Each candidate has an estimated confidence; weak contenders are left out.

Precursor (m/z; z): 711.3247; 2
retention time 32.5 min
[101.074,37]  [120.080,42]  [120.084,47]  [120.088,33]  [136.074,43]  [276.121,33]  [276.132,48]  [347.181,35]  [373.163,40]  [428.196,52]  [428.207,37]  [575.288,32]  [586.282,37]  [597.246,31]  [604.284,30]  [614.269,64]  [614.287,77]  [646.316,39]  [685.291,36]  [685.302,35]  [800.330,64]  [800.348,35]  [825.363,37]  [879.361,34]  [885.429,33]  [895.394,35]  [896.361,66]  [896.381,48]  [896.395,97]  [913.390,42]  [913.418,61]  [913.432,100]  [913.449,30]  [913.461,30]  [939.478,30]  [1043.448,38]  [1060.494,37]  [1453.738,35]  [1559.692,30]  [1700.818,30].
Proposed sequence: NANQWADIFQASG
How sure: 0.99
Mods: none | Molecular formula: C62H88N18O21 | Theoretical neutral mass: 1420.6371 Da | Error: -1.6 ppm | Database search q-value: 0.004 | Source protein: Plasma alpha-L-fucosidase (FUCA2, Q9BTY2) | Species: Homo sapiens
Identified fragments:
101.074 → imm. Q
120.080 → imm. F
428.196 → b(4)
586.282 → a(5)
597.246 → b(5)-NH3
614.269 → b(5)
685.302 → b(6)
800.330 → b(7)
885.429 → a(8)
895.394 → b(8)-H2O
896.395 → b(8)-NH3
913.418 → b(8)
1043.448 → b(9)-NH3
1060.494 → b(9)

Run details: The sample material stems from Homo sapiens. Sample details: run type: fraction series; strain: IHW09004; material: HLA-homozygous B lymphoblastoid cells; medium: RPMI with 15% fetal bovine serum and sodium pyruvate; extract: HLA-DQ-bound peptides (SPVL3 antibody affinity eluate); fraction: RP-HPLC fraction 24. Protease: none. Data acquired on TripleTOF 5600.